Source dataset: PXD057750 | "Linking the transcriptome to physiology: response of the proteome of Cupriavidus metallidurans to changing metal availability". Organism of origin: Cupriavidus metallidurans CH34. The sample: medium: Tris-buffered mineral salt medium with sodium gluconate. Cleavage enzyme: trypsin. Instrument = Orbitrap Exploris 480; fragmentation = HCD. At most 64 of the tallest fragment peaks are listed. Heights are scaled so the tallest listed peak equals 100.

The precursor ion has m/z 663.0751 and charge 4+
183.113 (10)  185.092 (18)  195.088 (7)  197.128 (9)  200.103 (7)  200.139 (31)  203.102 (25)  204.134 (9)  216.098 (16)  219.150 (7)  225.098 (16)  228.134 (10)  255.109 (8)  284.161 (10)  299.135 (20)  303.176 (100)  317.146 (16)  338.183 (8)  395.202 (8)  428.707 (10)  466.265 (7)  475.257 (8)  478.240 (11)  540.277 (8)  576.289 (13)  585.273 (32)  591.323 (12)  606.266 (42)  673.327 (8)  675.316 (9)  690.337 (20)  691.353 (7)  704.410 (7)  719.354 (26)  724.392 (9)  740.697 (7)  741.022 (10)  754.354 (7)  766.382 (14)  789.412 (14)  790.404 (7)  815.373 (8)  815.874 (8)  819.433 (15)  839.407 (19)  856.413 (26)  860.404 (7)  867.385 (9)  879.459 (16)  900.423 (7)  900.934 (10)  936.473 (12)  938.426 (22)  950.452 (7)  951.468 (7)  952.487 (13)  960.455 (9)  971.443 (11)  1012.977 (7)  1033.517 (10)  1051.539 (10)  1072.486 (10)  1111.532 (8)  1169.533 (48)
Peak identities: y2 = 303.18, y5 = 606.27, y6 = 719.35, y7 = 856.41, y7 2+ = 428.71, y8 = 971.44, y9 = 1072.49, y10 = 1169.53, y10 2+ = 585.27, y14 2+ = 815.37, y16 2+ = 900.42, y18 3+ = 675.32, y20 3+ = 740.70, b2 = 203.10, b3 = 317.15, b15 2+ = 789.41, y17-NH3 2+ = 960.46, b2-H2O = 185.09, b3-H2O = 299.14, HG internal = 195.09, PV internal = 197.13, NL-CO internal = 200.14, TN internal = 216.10, SH internal = 225.10, NL internal = 228.13, PVS internal = 284.16, SHGI internal = 395.20, PVSHG internal = 478.24, PVSHGI internal = 591.32, y14 2+ isotope = 815.87
Peptide: TTNLPVSHGIIN[+0.9840]MTPTDHLGMDQR
Chance of being right: 95%
Formula: C111H181N33O38S2
Mass error: +1.0 ppm
Explained intensity: 62%
Bonds covered: 13 of 23
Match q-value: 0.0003